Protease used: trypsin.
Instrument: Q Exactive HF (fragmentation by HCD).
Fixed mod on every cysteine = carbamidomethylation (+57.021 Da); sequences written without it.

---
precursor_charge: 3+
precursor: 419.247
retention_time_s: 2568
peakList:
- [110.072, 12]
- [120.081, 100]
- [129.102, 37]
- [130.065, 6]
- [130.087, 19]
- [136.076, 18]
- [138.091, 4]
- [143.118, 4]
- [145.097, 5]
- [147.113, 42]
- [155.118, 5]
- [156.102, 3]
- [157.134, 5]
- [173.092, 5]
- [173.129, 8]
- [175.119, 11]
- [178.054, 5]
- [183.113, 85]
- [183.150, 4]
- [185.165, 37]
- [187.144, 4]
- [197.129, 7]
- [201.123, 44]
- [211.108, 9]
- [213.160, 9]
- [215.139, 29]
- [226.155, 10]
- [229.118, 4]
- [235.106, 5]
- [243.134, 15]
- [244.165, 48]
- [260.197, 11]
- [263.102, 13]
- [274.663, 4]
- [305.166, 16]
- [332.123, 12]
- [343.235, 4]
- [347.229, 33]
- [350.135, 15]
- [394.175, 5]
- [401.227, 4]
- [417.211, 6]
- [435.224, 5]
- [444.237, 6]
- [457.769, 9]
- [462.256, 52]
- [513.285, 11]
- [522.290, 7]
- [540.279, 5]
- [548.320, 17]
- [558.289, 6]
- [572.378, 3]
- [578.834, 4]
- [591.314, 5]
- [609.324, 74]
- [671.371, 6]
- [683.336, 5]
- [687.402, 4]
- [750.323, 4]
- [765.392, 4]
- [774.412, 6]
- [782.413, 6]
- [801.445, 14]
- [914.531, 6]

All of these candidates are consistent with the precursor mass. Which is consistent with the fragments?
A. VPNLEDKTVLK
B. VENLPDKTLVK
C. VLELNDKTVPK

VLELNDKTVPK, choice C. For the b and y ions, the match counts are 4 for A, 3 for B and 12 for C.

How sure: 0.99
Fragment assignments: y1-H2O 129.10, y1-NH3 130.09, y1 147.11, a2 185.17, b2 213.16, y2-H2O 226.16, y2 244.17, y3 343.24, y7++ 401.23, y8++ 457.77, y9-H2O++ 513.29, y9++ 522.29, y5 572.38, y10++ 578.83, y6 687.40, y7 801.45, y8 914.53